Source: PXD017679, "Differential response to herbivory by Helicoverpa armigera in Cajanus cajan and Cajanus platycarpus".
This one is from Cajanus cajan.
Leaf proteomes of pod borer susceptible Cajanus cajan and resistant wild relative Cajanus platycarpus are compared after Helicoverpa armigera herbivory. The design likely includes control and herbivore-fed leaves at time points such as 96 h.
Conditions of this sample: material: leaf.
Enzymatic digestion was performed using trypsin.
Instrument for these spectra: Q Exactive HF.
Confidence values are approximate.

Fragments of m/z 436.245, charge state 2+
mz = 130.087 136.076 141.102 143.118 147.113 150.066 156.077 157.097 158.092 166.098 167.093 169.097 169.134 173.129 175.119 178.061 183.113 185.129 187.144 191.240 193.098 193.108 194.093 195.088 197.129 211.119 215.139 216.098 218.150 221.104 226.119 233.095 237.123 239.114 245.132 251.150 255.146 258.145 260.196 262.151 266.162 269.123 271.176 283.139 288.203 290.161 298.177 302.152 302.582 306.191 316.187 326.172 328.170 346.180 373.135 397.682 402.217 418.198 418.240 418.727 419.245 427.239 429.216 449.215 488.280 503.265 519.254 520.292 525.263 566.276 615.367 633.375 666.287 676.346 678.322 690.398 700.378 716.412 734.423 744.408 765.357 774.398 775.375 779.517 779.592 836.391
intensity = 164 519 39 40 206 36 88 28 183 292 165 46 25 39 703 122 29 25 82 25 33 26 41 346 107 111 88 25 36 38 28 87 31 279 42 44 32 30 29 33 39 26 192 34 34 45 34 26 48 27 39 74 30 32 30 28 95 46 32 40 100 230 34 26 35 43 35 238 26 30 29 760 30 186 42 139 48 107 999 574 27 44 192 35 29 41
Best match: HTLTMLR
Probability correct: 99%
Not ruled out: none found
Molecular formula: C37H66N12O10S; Theoretical neutral mass: 870.4746 Da; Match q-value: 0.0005; Protein: Fructose-bisphosphate aldolase (KK1_007807, A0A151U740); Residues: 531-537; Organism: Cajanus cajan; Observed mass: 870.475 Da
Annotation:
734.42 y6
633.38 y5
175.12 y1
239.11 b2
520.29 y4
427.24 parent-H2O++
271.18 y2-NH3
158.09 y1-NH3
211.12 a2
716.41 y6-H2O
197.13 TL-H2O internal
419.25 y3
402.22 y3-NH3
215.14 TL internal
233.10 TM internal
187.14 TL-CO internal
503.27 y4-NH3
245.13 ML internal
316.19 TLT internal
221.10 b2-H2O
298.18 TLT-H2O internal
288.20 y2
346.18 LTM internal
566.28 b5-H2O
328.17 LTM-H2O internal
615.37 y5-H2O